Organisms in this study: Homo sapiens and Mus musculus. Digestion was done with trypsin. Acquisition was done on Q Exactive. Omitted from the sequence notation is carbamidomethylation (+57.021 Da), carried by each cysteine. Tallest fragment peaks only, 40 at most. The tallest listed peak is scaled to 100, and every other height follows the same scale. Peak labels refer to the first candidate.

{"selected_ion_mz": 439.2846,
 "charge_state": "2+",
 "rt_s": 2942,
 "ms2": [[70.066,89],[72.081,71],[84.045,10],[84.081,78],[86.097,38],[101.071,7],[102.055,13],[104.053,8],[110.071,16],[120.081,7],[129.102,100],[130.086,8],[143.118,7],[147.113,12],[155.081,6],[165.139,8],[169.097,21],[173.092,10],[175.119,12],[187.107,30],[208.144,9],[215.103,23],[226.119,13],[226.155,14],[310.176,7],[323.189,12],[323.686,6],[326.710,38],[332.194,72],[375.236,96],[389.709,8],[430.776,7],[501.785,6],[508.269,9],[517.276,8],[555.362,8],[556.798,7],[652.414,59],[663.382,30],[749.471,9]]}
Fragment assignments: 175.119: y1+ +R, 555.362: y5+, 652.414: y6+ +P, 326.710: y6++, 749.471: y7+ +P, 375.236: y7++, 226.155: b2+ +KP, 208.144: b2-H2O+, 70.066: immonium P, 84.081: immonium K-NH3, 86.097: immonium L/I
Candidates, best first: {"KPPGLLPR": "good, 95%"}
PTMs: none
Molecular formula: C41H72N12O9
Calculated monoisotopic mass: 876.5545 Da
Mass error: +0.1 ppm
Share of listed intensity explained: 45%
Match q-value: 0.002
Source protein: Glutathione S-transferase kappa 1 (GSTK1, Q9Y2Q3)
Species: Homo sapiens
Specificity: one end was not made by the enzyme